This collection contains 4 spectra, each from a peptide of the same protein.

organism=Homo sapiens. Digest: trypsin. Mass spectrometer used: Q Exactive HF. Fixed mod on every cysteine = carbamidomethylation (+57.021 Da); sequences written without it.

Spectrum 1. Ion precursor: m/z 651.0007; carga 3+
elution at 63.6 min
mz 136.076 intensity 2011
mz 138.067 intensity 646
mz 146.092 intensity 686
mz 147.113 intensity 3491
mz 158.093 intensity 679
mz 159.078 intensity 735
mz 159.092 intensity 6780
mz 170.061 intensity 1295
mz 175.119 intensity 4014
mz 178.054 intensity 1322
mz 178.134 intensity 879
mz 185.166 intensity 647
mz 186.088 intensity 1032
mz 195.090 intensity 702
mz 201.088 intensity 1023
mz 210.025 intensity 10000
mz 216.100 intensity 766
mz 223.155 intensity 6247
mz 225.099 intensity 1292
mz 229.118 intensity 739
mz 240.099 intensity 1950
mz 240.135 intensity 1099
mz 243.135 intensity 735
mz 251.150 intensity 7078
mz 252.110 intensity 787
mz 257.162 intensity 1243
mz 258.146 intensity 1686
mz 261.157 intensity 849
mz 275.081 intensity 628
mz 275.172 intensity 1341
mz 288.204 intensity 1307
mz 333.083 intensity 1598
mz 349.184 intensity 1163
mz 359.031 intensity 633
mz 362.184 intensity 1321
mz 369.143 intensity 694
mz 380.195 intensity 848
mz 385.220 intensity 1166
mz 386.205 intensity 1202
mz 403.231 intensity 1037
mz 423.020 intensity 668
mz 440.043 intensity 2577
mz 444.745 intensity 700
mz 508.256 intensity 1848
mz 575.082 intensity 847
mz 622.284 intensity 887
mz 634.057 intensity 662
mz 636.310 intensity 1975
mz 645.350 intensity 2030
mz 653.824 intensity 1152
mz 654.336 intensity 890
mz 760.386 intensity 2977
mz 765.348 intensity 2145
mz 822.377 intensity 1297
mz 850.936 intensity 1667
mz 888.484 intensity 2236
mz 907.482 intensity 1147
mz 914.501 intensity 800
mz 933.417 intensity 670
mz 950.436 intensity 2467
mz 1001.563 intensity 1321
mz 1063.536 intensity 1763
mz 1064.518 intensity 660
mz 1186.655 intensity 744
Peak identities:
y(1): 147.113
y(2): 275.172
y(3): 403.231
y(5): 645.350
y(6): 760.386
y(7): 888.484
y(7)(2+): 444.745
y(8): 1001.563
y(10): 1186.655
y(14)(2+): 850.936
y(15)(2+): 907.482
b(2): 251.150
b(3): 380.195
b(4): 508.256
b(5): 636.310
b(6): 765.348
b(7): 822.377
b(8): 950.436
b(9): 1063.536
b(11)(2+): 653.824
y(2)-H2O: 257.162
y(2)-NH3: 258.146
y(3)-H2O: 385.220
y(3)-NH3: 386.205
b(3)-H2O: 362.184
b(8)-NH3: 933.417
a(2): 223.155
internal-GQ-CO: 158.093
internal-GQ: 186.088
internal-DL: 229.118
internal-LE: 243.135
Best match: HLEQQEGQLKDLEQQK, very high, 99%

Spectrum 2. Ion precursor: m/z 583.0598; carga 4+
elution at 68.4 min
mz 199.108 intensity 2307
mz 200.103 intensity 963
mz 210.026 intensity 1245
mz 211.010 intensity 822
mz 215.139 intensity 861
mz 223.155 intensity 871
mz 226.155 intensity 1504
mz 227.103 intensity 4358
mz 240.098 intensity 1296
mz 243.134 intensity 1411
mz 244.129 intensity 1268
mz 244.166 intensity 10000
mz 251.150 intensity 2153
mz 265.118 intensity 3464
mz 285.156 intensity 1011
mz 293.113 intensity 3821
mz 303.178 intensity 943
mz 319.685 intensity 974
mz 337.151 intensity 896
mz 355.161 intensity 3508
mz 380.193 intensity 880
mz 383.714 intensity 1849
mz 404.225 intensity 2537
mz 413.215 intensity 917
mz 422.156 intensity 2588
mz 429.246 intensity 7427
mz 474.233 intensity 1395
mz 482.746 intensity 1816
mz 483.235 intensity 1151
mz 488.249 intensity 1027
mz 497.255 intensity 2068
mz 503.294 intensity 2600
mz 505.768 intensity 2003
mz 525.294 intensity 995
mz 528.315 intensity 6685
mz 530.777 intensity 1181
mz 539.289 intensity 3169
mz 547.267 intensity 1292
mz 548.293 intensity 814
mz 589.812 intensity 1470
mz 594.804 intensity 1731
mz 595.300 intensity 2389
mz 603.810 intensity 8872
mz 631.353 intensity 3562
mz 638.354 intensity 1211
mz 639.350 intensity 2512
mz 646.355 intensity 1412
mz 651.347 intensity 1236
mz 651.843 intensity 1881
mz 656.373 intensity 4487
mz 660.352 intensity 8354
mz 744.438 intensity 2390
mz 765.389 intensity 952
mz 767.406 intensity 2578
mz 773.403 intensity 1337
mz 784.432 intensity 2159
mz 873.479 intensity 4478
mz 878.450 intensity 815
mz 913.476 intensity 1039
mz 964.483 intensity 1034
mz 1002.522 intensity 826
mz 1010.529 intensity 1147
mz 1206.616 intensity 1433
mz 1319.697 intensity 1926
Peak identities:
y(2): 244.166
y(4): 429.246
y(5): 528.315
y(6): 656.373
y(7): 784.432
y(8): 913.476
y(9): 1010.529
y(9)(2+): 505.768
b(2): 251.150
b(3): 380.193
b(6): 765.389
b(8): 964.483
b(8)(2+): 482.746
b(9)(2+): 539.289
b(10): 1206.616
b(10)(2+): 603.810
b(11): 1319.697
b(11)(2+): 660.352
b(13)(2+): 773.403
y(2)-H2O: 226.155
y(6)-NH3: 639.350
y(7)-NH3: 767.406
y(9)-NH3(2+): 497.255
b(8)-NH3(2+): 474.233
b(9)-NH3(2+): 530.777
b(10)-H2O(2+): 594.804
b(10)-NH3(2+): 595.300
b(11)-H2O(2+): 651.347
b(11)-NH3(2+): 651.843
a(2): 223.155
internal-PE-CO: 199.108
internal-AQ: 200.103
internal-LE-CO: 215.139
internal-PE: 227.103
internal-LE: 243.134
internal-QVG: 285.156
internal-PEQ-H2O: 337.151
internal-PEQ: 355.161
internal-QQVG: 413.215
Best match: HLEKQEAQLELPEQQVGQPK, very high, 99%

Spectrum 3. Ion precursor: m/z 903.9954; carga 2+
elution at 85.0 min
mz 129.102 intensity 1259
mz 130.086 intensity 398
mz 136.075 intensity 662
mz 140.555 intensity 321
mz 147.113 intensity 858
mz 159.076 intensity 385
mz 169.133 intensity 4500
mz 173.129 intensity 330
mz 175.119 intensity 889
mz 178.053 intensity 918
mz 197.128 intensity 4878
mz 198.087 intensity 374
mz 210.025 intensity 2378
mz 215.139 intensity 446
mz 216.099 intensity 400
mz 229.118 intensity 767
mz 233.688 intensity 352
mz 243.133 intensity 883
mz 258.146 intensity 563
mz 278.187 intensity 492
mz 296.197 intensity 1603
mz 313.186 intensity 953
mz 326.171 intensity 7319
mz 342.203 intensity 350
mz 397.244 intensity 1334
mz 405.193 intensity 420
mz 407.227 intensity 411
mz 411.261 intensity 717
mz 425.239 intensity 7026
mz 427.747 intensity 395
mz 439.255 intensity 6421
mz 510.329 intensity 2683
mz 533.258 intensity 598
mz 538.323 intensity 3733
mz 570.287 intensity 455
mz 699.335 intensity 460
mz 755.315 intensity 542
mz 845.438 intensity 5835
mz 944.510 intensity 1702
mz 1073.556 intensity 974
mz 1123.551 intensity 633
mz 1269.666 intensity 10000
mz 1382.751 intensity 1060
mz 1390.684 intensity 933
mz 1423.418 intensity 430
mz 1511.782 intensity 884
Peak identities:
y(1): 147.113
y(3): 405.193
y(4): 533.258
y(7): 845.438
y(8): 944.510
y(9): 1073.556
y(11): 1269.666
y(12): 1382.751
y(13): 1511.782
b(2): 197.128
b(3): 296.197
b(4): 425.239
b(5): 538.323
y(1)-H2O: 129.102
y(1)-NH3: 130.086
y(2)-H2O: 258.146
b(3)-H2O: 278.187
b(4)-H2O: 407.227
a(2): 169.133
a(4): 397.244
a(5): 510.329
internal-EL-CO: 215.139
internal-VE: 229.118
internal-EL: 243.133
internal-PSK: 313.186
internal-PVE: 326.171
internal-VEL: 342.203
internal-PVEL: 439.255
internal-PSKQE: 570.287
Best match: VPVELPVEVPSKQEEK, very high, 99%

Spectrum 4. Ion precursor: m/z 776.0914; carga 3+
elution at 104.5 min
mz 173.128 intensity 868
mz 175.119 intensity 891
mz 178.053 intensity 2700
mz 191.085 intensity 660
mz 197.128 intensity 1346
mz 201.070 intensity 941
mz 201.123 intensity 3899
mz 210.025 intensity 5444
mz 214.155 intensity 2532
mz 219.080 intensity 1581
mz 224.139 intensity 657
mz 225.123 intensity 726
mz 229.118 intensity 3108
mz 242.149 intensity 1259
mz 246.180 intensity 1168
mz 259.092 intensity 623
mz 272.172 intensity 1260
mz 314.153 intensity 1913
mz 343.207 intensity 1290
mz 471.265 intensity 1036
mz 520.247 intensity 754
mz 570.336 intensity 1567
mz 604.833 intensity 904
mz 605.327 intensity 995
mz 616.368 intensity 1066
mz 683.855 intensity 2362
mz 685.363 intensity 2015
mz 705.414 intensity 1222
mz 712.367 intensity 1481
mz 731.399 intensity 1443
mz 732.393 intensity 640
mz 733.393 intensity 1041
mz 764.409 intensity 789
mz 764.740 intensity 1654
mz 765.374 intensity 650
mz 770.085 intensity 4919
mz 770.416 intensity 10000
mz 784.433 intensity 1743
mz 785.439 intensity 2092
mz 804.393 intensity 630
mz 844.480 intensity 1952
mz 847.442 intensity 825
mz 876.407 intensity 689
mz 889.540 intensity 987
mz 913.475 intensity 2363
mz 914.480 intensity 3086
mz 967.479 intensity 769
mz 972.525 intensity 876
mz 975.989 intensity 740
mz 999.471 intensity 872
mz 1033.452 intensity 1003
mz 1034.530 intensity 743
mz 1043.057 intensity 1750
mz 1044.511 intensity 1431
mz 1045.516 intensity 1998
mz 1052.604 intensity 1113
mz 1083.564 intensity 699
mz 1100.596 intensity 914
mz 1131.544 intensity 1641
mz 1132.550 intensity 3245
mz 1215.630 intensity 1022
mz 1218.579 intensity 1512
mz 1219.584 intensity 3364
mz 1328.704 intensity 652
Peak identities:
y(2): 246.180
y(5): 616.368
y(6): 731.399
y(7): 844.480
y(8): 972.525
y(9): 1100.596
y(10): 1215.630
y(11): 1328.704
y(13)(2+): 785.439
y(17)(2+): 1043.057
b(2): 242.149
y(9)-NH3: 1083.564
y(17)-NH3(2+): 1034.530
b(2)-H2O: 224.139
b(2)-NH3: 225.123
b(10)-H2O(2+): 604.833
b(10)-NH3(2+): 605.327
b(12)-NH3(2+): 733.393
b(14)-NH3(2+): 847.442
b(16)-NH3(2+): 975.989
a(2): 214.155
parent-H2O(3+): 770.085
parent-NH3(3+): 770.416
Best match: QLEEEKKLLDQQLDQELVK, very high, 99%
Likely interfering peptide: MSLSSMEVDVQAPR (2+, m/z 775.37): y(1) 175.119, b(2) 219.080, y(2) 272.172, y(3) 343.207, y(4) 471.265, y(5) 570.336, y(6) 685.363, y(7) 784.433, y(8) 913.475, y(9) 1044.511, y(10) 1131.544, y(11) 1218.579

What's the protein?
Involucrin (IVL, P07476).

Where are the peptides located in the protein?
VPVELPVEVPSKQEEK (47-62), QLEEEKKLLDQQLDQELVK (122-140), HLEKQEAQLELPEQQVGQPK (482-501), HLEQQEGQLKDLEQQK (522-537).

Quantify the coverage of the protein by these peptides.
71 of 585 amino acid residues (12%).